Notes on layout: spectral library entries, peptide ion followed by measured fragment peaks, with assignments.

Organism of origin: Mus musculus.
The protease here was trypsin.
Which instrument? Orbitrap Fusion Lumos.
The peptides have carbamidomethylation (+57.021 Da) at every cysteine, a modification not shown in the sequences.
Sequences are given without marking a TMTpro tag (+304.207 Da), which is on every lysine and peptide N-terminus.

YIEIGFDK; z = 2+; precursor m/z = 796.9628
<peaks>
(101.072,0.11)
(110.072,1.00)
(120.081,0.24) "immonium F"
(122.039,0.07)
(136.077,0.23) "immonium Y"
(155.082,0.09)
(159.092,0.14)
(173.152,0.08)
(175.119,0.12)
(183.150,0.15)
(230.171,0.52)
(269.691,0.08)
(275.185,0.07)
(288.205,0.25)
(292.130,0.10)
(305.217,0.43) "whole tag"
(337.201,0.08)
(388.290,0.18)
(392.721,0.17)
(420.240,0.08)
(425.238,0.08)
(433.278,0.12)
(440.287,0.23) "a1+"
(451.323,0.49) "y1+"
(453.135,0.07)
(462.748,0.17)
(468.280,0.54) "b1+"
(517.368,0.12)
(519.313,0.37)
(566.022,0.07)
(566.348,0.11) "y2+"
(575.387,0.09)
(581.363,0.21) "b2+"
(609.394,0.11)
(630.452,0.12)
(656.372,0.08)
(682.416,0.09) "a3+"
(710.409,0.50) "b3+"
(713.411,0.09) "y3+"
(770.441,0.29) "y4+"
(823.492,0.20) "b4+"
(880.516,0.10) "b5+"
(883.515,0.11) "y5+"
(1012.578,0.08) "y6+"
(1142.593,0.10)
(1195.549,0.08)
(1436.806,0.15)
(1437.830,0.09)
(1438.798,0.12)
</peaks>
ID confidence: 0.99

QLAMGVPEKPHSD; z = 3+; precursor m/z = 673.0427
<peaks>
(101.071,0.08) "immonium Q"
(102.055,0.11) "immonium E"
(104.053,0.19) "immonium M"
(106.957,0.09)
(110.072,0.55) "immonium H"
(136.077,0.34)
(166.063,0.21)
(175.120,0.29)
(207.126,0.19)
(225.100,0.09)
(227.102,0.14)
(230.172,0.44)
(235.120,0.88)
(272.710,0.09)
(305.217,0.54) "whole tag"
(309.205,0.11)
(321.694,0.09)
(322.150,0.10) "int. PHS"
(330.209,0.10)
(340.123,0.14) "y3-H2O+"
(358.139,0.23) "y3+"
(368.121,0.14)
(376.254,0.42)
(388.289,0.47)
(433.274,0.76) "b1+"
(437.181,0.18) "y4-H2O+"
(451.322,0.25)
(455.192,0.26) "y4+"
(530.364,0.17)
(534.338,0.13)
(546.357,0.70) "b2+"
(550.388,0.09)
(557.295,0.15) "y7++"
(560.337,0.35)
(562.356,0.13)
(590.349,0.18)
(617.395,0.92) "b3+"
(631.415,0.17)
(645.427,0.18)
(655.411,0.13)
(659.404,0.42) "int. PEK"
(748.438,0.34) "b4+"
(778.451,0.12)
(805.455,1.00) "b5+"
(876.523,0.19)
(904.530,0.48) "b6+"
(921.956,0.14)
(922.474,0.19)
(928.477,0.15)
(930.483,0.19)
(930.972,0.43)
(931.476,0.58)
(931.997,0.36)
(957.464,0.14)
(958.480,0.15)
(962.544,0.11)
(1113.591,0.23) "y7+"
(1189.651,0.17)
</peaks>
ID confidence: 0.99